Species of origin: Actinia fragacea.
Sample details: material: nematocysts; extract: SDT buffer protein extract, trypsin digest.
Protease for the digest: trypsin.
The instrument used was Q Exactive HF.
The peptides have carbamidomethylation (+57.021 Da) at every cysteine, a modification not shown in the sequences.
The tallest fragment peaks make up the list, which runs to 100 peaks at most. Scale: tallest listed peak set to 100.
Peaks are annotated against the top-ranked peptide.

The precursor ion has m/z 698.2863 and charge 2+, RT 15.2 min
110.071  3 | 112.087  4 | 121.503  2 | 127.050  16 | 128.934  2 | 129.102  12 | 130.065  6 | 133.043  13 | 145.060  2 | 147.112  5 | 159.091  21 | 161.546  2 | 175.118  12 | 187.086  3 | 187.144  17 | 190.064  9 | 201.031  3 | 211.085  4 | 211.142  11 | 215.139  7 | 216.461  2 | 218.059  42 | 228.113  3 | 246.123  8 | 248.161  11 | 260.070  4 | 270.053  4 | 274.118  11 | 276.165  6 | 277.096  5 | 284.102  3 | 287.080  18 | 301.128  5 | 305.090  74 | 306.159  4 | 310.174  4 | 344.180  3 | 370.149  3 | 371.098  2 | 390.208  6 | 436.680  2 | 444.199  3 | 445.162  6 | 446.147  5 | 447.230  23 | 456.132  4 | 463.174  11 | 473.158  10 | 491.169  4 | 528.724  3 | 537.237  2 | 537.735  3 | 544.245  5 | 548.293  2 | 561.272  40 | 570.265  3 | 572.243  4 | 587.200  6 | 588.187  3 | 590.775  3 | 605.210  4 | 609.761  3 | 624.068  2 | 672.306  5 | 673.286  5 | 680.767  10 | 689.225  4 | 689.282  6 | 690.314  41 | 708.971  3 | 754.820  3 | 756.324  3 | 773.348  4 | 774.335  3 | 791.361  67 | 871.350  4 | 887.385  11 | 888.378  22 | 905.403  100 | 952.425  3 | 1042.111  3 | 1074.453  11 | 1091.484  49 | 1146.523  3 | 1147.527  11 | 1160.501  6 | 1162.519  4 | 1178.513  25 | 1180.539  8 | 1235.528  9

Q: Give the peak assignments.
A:
175.118,y1
276.165,y2
390.208,y3
447.230,y4
561.272,y5
690.314,y6
791.361,y7
905.403,y8
1091.484,y9
1178.513,y10
1235.528,y11
218.059,b2
305.090,b3
491.169,b4
605.210,b5
544.245,y5-NH3
672.306,y6-H2O
673.286,y6-NH3
773.348,y7-H2O
774.335,y7-NH3
887.385,y8-H2O
888.378,y8-NH3
444.199,y8-H2O^2
1074.453,y9-NH3
537.237,y9-H2O^2
537.735,y9-NH3^2
1160.501,y10-H2O
609.761,y11-NH3^2
287.080,b3-H2O
473.158,b4-H2O
587.200,b5-H2O
588.187,b5-NH3
133.043,a1
190.064,a2
277.096,a3
463.174,a4
689.282,p-H2O^2
127.050,GS-H2O internal
145.060,GS internal
246.123,SW-CO internal
274.118,SW internal
301.128,WN internal
112.087,R-NH3 immonium
159.091,W immonium

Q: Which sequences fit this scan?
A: CGSWNTENGNTR
Confidence in the match: 0.99
Other contenders: none

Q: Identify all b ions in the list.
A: b2, b3, b4 and b5.

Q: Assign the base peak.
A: The ion at m/z 905.403 is y8, corresponding to the last 8 residues (NTENGNTR), charge 1+.